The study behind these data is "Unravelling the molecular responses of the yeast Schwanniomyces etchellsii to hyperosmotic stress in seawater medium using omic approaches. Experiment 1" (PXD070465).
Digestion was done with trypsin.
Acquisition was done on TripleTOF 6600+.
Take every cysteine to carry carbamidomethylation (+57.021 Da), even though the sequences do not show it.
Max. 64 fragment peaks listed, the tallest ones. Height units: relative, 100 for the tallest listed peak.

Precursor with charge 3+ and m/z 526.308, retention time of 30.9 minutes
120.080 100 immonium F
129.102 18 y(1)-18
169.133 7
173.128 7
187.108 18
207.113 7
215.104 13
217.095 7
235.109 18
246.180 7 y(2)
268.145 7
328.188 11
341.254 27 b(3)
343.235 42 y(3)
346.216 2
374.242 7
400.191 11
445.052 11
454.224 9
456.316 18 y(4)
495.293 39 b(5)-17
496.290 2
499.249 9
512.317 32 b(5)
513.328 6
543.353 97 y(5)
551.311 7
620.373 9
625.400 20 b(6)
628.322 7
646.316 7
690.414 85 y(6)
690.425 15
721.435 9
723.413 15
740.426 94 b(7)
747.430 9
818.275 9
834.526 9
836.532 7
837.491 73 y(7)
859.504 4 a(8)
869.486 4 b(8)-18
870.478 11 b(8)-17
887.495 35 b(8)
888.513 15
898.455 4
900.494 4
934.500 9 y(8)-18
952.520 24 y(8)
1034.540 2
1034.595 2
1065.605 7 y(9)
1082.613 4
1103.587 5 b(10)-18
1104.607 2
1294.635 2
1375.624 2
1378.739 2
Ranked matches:
  KLVGNLDFFSLPVK (99%)
PTMs: none
Elemental formula: C76H121N17O19
Calculated mass: 1575.9025 Da
Intensity explained: 72%
Backbone bonds with an ion: 9 of 13
Measured neutral mass: 1575.902 Da
Stretches of unproven order: K1-V3, G4-N5, V13-K14